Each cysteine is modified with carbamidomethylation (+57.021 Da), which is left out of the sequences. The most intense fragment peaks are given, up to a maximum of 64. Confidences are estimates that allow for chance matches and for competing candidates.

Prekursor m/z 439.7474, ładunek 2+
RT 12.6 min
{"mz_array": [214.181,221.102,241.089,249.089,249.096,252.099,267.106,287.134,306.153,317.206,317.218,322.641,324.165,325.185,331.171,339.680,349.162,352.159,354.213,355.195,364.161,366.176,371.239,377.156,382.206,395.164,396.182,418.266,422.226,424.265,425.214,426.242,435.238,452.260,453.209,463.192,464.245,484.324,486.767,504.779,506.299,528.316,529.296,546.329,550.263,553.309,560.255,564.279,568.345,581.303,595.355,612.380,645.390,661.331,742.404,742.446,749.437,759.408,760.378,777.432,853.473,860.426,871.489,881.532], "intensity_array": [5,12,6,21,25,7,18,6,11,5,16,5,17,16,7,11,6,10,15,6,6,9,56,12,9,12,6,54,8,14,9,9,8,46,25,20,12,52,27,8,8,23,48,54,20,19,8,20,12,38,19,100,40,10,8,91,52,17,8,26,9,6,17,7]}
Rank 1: EHQLPVR
Match confidence: 98%
PTMs: none
Monoisotopic mass: 877.4770 Da
Matched intensity: 28%
Bonds covered: 4 of 6
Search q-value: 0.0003
Species: Caulobacter vibrioides
Precursor neutral mass: 877.480 Da
Residues whose order the peaks leave open: P5-R7
Labelled peaks: [(371.239, "y3"), (484.324, "y4"), (612.380, "y5"), (749.437, "y6"), (267.106, "b2"), (395.164, "b3"), (354.213, "y3-NH3"), (595.355, "y5-NH3"), (249.096, "b2-H2O"), (377.156, "b3-H2O")]

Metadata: The sample material stems from Caulobacter vibrioides NA1000. Recorded for this sample: strain: NA1000; medium: PYE. The protease used was trypsin. The data come from timsTOF Pro.